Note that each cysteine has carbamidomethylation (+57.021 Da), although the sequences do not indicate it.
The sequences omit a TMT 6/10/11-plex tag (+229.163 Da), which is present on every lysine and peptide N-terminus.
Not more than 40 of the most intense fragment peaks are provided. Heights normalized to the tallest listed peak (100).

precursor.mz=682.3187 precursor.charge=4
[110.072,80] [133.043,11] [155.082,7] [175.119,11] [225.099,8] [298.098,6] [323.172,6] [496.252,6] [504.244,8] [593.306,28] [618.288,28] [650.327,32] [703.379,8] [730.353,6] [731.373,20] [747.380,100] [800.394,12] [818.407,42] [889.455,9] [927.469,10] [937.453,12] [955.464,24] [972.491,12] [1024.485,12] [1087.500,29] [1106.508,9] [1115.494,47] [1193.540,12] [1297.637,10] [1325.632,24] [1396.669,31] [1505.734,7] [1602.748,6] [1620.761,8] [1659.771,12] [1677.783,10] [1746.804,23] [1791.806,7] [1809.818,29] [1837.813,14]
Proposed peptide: NCNLSHCPIAHSGCAAPGPASYR (99%)
Modifications: only the fixed ones; Elemental formula: C110[13C]4H177N36[15N]O35S3; Error: -0.6 ppm; Intensity explained: 92%; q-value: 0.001; Protein: Transcription cofactor vestigial-like protein 4 (VGLL4, Q14135); Residues: 174-196; Protein's organism: Homo sapiens; Neutral mass: 2725.246 Da; Residues whose order the peaks leave open: N1-C2, P8-I9, A20-Y22
Fragment matches: {"175.119": "y1", "496.252": "y4", "593.306": "y5", "650.327": "y6", "747.380": "y7", "889.455": "y9", "1106.508": "y11", "1193.540": "y12", "504.244": "b2", "618.288": "b3", "731.373": "b4", "818.407": "b5", "955.464": "b6", "1115.494": "b7", "1325.632": "b9", "1396.669": "b10", "1620.761": "b12", "1677.783": "b13", "1837.813": "b14", "730.353": "y7-NH3", "800.394": "b5-H2O", "937.453": "b6-H2O", "1602.748": "b12-H2O", "1659.771": "b13-H2O", "703.379": "a4", "927.469": "a6", "1087.500": "a7", "1297.637": "a9", "1809.818": "a14", "155.082": "int. PG", "225.099": "int. SH", "298.098": "int. HC", "323.172": "int. APGP", "110.072": "imm H", "133.043": "imm C(cam)"}

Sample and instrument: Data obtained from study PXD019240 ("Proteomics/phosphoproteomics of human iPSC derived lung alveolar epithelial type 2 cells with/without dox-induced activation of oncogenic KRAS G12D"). Species of origin: Homo sapiens. The proteins had been digested by trypsin. Tandem mass spectra were obtained on Q Exactive HF-X. Fragments with a clear isotope pattern were recalculated as singly charged ions.